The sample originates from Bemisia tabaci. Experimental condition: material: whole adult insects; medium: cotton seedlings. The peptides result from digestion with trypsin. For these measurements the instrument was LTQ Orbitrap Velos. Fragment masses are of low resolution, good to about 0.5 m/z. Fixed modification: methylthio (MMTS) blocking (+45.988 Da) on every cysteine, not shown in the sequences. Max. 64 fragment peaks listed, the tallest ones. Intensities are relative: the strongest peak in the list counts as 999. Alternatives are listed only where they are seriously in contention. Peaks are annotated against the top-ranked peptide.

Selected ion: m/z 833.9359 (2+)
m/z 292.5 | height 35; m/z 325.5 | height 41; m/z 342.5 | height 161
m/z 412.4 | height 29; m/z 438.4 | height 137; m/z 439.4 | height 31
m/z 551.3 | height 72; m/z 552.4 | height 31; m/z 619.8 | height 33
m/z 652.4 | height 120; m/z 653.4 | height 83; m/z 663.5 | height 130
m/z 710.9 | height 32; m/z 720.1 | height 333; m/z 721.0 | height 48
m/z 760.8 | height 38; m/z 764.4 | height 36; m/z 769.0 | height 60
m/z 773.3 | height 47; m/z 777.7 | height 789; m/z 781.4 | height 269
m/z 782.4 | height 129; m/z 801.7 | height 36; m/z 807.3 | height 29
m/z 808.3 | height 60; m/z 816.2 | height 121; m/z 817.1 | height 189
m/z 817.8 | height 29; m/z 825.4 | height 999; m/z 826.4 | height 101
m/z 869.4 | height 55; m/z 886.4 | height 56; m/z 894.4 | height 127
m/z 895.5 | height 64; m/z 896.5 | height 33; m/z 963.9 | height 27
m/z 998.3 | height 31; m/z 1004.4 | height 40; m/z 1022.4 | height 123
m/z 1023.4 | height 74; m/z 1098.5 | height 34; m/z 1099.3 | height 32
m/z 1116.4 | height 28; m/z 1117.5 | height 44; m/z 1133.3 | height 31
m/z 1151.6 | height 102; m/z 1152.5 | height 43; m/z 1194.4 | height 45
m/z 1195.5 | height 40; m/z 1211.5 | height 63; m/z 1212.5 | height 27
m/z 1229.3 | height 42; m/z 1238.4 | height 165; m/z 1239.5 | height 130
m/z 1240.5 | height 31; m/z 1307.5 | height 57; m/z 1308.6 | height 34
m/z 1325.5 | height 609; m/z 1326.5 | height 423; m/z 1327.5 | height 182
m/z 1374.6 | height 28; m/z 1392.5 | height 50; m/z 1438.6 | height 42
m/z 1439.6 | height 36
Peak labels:
- 438.4: y3+ +YKK
- 551.3: y4+ +I
- 652.4: y5+ +T
- 781.4: y6+ +E
- 894.4: y7+ +I
- 1022.4: y8+ +Q
- 1151.6: y9+ +E
- 1238.4: y10+ +S
- 619.8: y10++
- 1325.5: y11+ +S
- 663.5: y11++
- 1438.6: y12+ +I
- 720.1: y12++
- 773.3: b7+
- 886.4: b8+ +I
- 1116.4: b10+ +ET
- 1392.5: b12+ +IY
- 764.4: y6-NH3+
- 1004.4: y8-H2O+
- 1307.5: y11-H2O+
- 869.4: b8-NH3+
- 998.3: b9-NH3+
- 1098.5: b10-H2O+
- 1211.5: b11-H2O+
- 1374.6: b12-H2O+
- 439.4: y3+ M+1
- 552.4: y4+ M+1
- 782.4: y6+ M+1
- 895.5: y7+ M+1
- 1023.4: y8+ M+1
- 1152.5: y9+ M+1
- 1239.5: y10+ M+1
- 1326.5: y11+ M+1
- 1439.6: y12+ M+1
Best hit: NNISSEQIETIYKK, confident
Mods: none
Molecular formula: C72H119N19O26
Monoisotopic mass: 1665.8574 Da
Error: -0.1 ppm
Explained intensity: 52%
Backbone bonds with an ion: 11 of 13
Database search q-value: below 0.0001
Species: Bemisia tabaci